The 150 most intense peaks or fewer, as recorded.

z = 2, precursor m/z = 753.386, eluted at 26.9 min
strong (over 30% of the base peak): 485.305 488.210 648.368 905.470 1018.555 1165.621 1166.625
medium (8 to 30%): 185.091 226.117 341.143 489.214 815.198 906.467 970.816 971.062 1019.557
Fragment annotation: [(485.305, "y4"), (648.368, "y5"), (905.470, "y7"), (1018.555, "y8"), (1165.621, "y9"), (341.143, "b3"), (488.210, "b4"), (185.091, "a2"), (226.117, "internal PQ"), (489.214, "b4 M+1"), (906.467, "y7 M+1"), (1019.557, "y8 M+1"), (1166.625, "y9 M+1")]
Plausible peptides:
  DPQFIEQYPQLK (confidence 0.90)
Modified residues: none | Molecular formula: C70H104N16O21 | Explained intensity: 92% | Bonds covered: 5 of 11 | From protein: Glycogen [starch] synthase (SS50377_12697, V6LU30) | Protein positions: 342-353 | Organism: Spironucleus salmonicida | Measured neutral mass: 1504.757 Da

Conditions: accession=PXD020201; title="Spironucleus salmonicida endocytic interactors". Taxon: Spironucleus salmonicida. The sample: extract: native anti-HA co-immunoprecipitation eluate. Peptides were produced with trypsin as the protease. Instrument = Orbitrap Fusion Lumos.